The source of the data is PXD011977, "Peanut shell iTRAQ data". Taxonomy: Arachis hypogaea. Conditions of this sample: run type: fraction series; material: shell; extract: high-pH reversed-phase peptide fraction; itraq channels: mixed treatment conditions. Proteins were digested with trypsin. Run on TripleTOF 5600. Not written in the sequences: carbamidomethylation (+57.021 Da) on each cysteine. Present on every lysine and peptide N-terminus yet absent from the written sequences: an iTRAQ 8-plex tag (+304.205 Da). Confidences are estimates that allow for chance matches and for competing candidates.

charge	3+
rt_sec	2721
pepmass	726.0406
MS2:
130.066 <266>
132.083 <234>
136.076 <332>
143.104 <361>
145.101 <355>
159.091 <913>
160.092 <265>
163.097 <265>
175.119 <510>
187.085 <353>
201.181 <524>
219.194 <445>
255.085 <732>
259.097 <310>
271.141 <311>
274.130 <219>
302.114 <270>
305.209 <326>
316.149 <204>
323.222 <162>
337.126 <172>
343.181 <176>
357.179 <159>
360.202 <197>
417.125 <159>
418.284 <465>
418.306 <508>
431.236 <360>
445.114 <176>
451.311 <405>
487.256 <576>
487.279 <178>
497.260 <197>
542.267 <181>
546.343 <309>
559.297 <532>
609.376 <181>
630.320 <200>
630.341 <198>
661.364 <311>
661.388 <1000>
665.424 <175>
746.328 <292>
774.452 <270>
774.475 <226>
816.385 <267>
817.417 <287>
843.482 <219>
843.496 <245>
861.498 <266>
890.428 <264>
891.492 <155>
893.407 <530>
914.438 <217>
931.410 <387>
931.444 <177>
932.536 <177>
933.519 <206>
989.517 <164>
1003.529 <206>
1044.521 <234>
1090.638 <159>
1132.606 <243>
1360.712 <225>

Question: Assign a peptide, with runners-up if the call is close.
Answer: LQDISAAELDWAQAANR (very high, 99%)

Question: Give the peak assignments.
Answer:
- y1, 175.119
- y3, 360.202
- y4, 431.236
- y5, 559.297
- y6, 630.341
- y8, 931.444
- y9, 1044.521
- b3, 661.388
- b4, 774.475
- b5, 861.498
- b6, 932.536
- b8, 1132.606
- b10, 1360.712
- y5-17, 542.267
- b5-18, 843.482
- int. AQA, 271.141
- int. DIS, 316.149
- int. QDI, 357.179
- immonium W, 159.091

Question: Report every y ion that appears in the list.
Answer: y1, y3, y4, y5, y6, y8 and y9.